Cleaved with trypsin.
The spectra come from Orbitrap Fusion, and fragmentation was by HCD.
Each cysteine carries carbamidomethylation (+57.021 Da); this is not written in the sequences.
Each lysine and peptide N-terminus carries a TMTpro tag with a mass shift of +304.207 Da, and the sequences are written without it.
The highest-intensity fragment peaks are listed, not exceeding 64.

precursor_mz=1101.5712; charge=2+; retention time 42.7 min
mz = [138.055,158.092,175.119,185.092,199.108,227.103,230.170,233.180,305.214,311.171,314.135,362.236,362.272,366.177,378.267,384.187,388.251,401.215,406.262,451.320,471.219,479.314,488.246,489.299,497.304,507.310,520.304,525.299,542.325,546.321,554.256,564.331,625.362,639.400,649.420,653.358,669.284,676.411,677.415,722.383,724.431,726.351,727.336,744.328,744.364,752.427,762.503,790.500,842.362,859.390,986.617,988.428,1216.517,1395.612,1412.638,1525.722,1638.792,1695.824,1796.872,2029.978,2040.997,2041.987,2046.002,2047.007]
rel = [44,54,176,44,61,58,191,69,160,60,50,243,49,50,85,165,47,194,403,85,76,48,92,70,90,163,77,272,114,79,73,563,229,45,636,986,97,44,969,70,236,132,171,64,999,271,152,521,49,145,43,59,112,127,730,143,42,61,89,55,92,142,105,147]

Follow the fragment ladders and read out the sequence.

A precursor at m/z 1101.5712 with charge 2+ means a neutral mass of 2201.128 Da.

y ions read from the C-terminal end; the starting point is water plus a proton (19.018):
y1 175.119: +156.101 = R
y3 401.215: +226.096 = a gap consistent with E + P
y4 488.246: +87.031 = S
y6 744.364: +256.118 = tentatively Q + Q
y7 859.390: +115.026 = D
y8 988.428: +129.038 = E
y10 1216.517: +228.089 = a gap consistent with M + P, or N + N
y12 1412.638: +196.121 = a gap consistent with P + V
y13 1525.722: +113.084 = L/I
y15 1695.824: +170.102 = a gap consistent with A + V, or G + L/I
y16 1796.872: +101.048 = T
Gap from the last y ion to MH+: 405.26 = T with the terminal +304.21

Reading the b ions from the N-terminus, with a proton (1.007) as the start:
b1 406.262: +405.255 = T with the terminal +304.21
b2 507.310: +101.048 = T
b3 564.331: +57.021 = G
b4 677.415: +113.084 = L/I
b5 790.500: +113.085 = L/I
b7 986.617: +196.117 = a gap consistent with P + V

What the steps support is TTGLL[196.117 Da][228.089 Da]ED[256.118 Da]S[226.096 Da]R; they leave the rest open. L stands for leucine or isoleucine, which have the same mass.

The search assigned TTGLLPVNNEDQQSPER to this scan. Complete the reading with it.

The gap of 196.117 is PV, calculated 196.121.
The gap of 228.089 is NN, calculated 228.086.
The gap of 256.118 is QQ, calculated 256.117.
The gap of 226.096 is PE, calculated 226.095.
Peptide mass: 2201.125 Da (calculated).

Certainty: 0.99
Fragment ions: {"175.12": "y1+ +R", "401.22": "y3+ +PE", "488.25": "y4+ +S", "744.36": "y6+ +QQ", "859.39": "y7+ +D", "988.43": "y8+ +E", "1216.52": "y10+ +NN", "1412.64": "y12+ +PV", "1525.72": "y13+ +L", "1695.82": "y15+ +GL", "1796.87": "y16+ +T", "406.26": "b1+ +T", "507.31": "b2+ +T", "564.33": "b3+ +G", "677.42": "b4+ +L", "790.50": "b5+ +L", "986.62": "b7+ +PV", "158.09": "y1-NH3+", "384.19": "y3-NH3+", "471.22": "y4-NH3+", "726.35": "y6-H2O+", "727.34": "y6-NH3+", "842.36": "y7-NH3+", "1395.61": "y12-NH3+", "489.30": "b2-H2O+", "546.32": "b3-H2O+", "378.27": "a1+", "479.31": "a2+", "649.42": "a4+", "762.50": "a5+", "185.09": "int SP", "199.11": "int PE-CO", "227.10": "int PE", "311.17": "int PVN", "314.14": "int SPE", "554.26": "int PVNNE", "669.28": "int PVNNED", "305.21": "tag ion"}